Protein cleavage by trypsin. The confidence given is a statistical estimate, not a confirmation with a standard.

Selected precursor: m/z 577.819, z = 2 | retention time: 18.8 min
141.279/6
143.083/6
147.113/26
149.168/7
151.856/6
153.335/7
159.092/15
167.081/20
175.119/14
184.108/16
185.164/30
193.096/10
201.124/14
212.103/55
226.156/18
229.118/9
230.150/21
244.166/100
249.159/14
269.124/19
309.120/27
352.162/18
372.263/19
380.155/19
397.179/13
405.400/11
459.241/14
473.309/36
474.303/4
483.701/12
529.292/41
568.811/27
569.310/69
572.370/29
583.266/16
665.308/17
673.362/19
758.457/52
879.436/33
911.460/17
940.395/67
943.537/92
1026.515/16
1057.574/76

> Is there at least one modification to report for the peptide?
Modifications to report: none.

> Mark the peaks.
147.113  y1
159.092  imm(W)
184.108  a2
201.124  int(VT)
212.103  b2
226.156  y2-H2O
230.150  int(TK)
244.166  y2
269.124  b3
309.120  b4-NH3
372.263  y3
380.155  b5-NH3
397.179  b5
473.309  y4
529.292  y10++
568.811  parent-H2O++
569.310  parent-NH3++
572.370  y5
583.266  b6
665.308  b7-NH3
758.457  y6
943.537  y9
1057.574  y10

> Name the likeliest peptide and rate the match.
PNGGAWVTKPK
Chance of being right: 0.99

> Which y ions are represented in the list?
y1, y2, y3, y4, y5, y6, y9 and y10.

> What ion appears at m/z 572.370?
The signal at m/z 572.370 is annotated y5: the last 5 residues (VTKPK), charge 1+.

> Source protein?
Probable alpha,alpha-trehalose-phosphate synthase [UDP-forming] 11 (TPS11, Q9ZV48), residues 41 to 51; number of other genes with the same peptide: 3.

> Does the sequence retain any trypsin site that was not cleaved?
It has none.